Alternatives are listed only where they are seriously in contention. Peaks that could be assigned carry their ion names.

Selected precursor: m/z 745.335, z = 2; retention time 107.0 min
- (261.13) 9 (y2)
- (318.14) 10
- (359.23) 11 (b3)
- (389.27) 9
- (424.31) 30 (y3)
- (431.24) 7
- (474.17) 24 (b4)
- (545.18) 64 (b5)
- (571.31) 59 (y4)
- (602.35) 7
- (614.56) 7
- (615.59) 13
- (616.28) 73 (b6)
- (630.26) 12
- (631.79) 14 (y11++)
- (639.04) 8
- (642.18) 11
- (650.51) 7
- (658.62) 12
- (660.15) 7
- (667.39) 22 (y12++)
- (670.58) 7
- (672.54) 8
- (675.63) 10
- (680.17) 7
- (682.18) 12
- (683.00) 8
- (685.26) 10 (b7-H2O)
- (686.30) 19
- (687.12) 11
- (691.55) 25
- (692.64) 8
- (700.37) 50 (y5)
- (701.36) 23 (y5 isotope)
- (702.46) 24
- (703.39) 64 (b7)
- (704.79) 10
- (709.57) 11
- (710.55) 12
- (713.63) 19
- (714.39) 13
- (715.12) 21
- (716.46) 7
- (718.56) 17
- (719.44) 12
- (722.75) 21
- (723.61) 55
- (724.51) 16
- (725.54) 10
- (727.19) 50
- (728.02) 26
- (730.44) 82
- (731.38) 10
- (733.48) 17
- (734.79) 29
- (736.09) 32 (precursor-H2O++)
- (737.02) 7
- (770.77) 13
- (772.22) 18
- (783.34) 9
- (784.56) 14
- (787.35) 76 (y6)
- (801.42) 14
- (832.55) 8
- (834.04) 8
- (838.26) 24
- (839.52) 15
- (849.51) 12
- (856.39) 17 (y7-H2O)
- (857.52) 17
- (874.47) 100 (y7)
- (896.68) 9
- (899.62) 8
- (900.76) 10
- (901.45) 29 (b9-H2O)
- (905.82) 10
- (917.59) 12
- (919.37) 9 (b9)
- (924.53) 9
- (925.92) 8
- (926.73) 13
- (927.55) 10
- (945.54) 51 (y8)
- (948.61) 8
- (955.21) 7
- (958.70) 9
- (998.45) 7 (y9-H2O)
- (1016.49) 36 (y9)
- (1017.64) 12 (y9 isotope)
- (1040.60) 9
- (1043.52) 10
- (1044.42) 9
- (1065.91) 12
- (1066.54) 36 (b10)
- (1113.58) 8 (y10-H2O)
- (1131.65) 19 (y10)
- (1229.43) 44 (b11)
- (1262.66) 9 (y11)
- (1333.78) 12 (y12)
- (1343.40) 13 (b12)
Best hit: [Carbamyl]-LAMDAASSEFYNK
Probability: 0.90
Modified residues: carbamylation on the N-terminus
Monoisotopic mass: 1488.6555 Da
Backbone bonds with an ion: 12 of 12
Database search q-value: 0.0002
Protein: Enolase (eno, P37869)
Organism: Bacillus subtilis
Stretches of unproven order: none

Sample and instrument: The sample was taken from Bacillus subtilis subsp. subtilis str. 168. Sample conditions: strain: 168 trp+; material: cells; extract: Lys-C digest; method: LTQ Orbitrap Elite, CID. Fragment ions were generated by CID. Fragments were measured at unit resolution, so match them within 0.5 m/z.